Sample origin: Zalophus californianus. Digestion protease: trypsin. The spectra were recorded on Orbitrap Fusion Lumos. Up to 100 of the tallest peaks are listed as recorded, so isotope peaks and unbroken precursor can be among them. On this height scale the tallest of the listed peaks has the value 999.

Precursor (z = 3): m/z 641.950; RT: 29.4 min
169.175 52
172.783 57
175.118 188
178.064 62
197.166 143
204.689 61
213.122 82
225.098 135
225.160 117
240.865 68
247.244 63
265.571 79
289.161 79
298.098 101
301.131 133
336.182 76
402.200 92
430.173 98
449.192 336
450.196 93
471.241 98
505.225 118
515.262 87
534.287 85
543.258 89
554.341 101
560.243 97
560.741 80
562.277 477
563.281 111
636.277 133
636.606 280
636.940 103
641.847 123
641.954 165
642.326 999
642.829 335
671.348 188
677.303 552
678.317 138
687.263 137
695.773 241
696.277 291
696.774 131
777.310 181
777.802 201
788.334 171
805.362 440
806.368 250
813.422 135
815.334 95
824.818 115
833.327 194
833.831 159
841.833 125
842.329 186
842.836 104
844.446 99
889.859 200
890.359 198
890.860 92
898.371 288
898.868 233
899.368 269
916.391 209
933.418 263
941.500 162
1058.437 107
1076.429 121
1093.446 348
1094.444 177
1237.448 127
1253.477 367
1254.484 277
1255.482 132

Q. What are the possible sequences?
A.
1) KLEYHC[Carbamidomethyl]C[Carbamidomethyl]QQDLC[Carbamidomethyl]NR	confident, 99%

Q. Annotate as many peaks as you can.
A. 175.118 [y1], 225.098 [y3++], 225.160 [b2-NH3], 289.161 [y2], 298.098 [HC[Carbamidomethyl] internal], 301.131 [YH internal], 336.182 [b5++], 430.173 [EYH internal], 449.192 [y3], 450.196 [y3 13C], 534.287 [b4], 543.258 [LEYH internal], 560.243 [b8++], 560.741 [b8++ 13C], 562.277 [y4], 563.281 [y4 13C], 636.277 [precursor-NH3+++], 636.606 [precursor-NH3+++ 13C], 636.940 [precursor-NH3+++ 13C2], 671.348 [b5], 677.303 [y5], 687.263 [y10-NH3++], 695.773 [y10++], 696.277 [y10++ 13C], 696.774 [y10++ 13C2], 777.310 [y11++], 788.334 [y6-NH3], 805.362 [y6], 806.368 [y6 13C], 833.327 [y12-NH3++], 833.831 [y12-NH3++ 13C], 841.833 [y12++], 842.329 [y12++ 13C], 842.836 [y12++ 13C2], 889.859 [y13-NH3++], 890.359 [y13-NH3++ 13C], 890.860 [y13-NH3++ 13C2], 898.371 [y13++], 898.868 [y13++ 13C], 899.368 [y13++ 13C2], 916.391 [y7-NH3], 933.418 [y7], 1076.429 [y8-NH3], 1093.446 [y8], 1094.444 [y8 13C], 1253.477 [y9], 1254.484 [y9 13C], 1255.482 [y9 13C2]

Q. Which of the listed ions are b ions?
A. b4, b5 and b8.

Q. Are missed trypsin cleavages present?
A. Total missed: 1 (after K1).